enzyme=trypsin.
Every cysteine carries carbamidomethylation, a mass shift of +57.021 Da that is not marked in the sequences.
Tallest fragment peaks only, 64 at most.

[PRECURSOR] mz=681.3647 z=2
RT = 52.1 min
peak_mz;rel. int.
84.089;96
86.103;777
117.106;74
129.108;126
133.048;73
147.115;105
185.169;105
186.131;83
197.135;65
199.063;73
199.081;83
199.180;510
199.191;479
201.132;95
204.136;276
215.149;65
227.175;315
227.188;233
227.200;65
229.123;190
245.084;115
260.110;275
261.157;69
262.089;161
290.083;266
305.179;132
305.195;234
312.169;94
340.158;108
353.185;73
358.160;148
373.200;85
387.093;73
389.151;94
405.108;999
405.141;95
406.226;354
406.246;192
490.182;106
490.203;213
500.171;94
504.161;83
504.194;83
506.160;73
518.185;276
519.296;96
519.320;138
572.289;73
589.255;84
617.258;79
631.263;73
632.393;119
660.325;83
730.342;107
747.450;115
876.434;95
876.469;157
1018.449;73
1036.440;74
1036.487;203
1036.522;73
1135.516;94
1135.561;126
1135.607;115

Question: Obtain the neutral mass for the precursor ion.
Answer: Computed: 1360.715 Da. Method: (m/z − 1.00728) × 2.

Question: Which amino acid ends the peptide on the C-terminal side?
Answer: The residue is lysine (K).

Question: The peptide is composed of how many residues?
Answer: Residues: 12.

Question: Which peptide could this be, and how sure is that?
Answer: {"ILVCEDIITTGK": 0.99}

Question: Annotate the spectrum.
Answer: 147.12 = y1, 204.14 = y2, 305.18 = y3, 406.23 = y4, 519.32 = y5, 632.39 = y6, 747.45 = y7, 876.47 = y8, 1036.49 = y9, 1135.56 = y10, 227.18 = b2, 730.34 = b6, 1018.45 = y9-H2O, 199.18 = a2, 358.16 = internal-EDI, 387.09 = internal-CED-H2O, 389.15 = internal-VCE, 405.11 = internal-CED, 518.19 = internal-CEDI

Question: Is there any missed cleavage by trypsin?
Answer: No missed sites.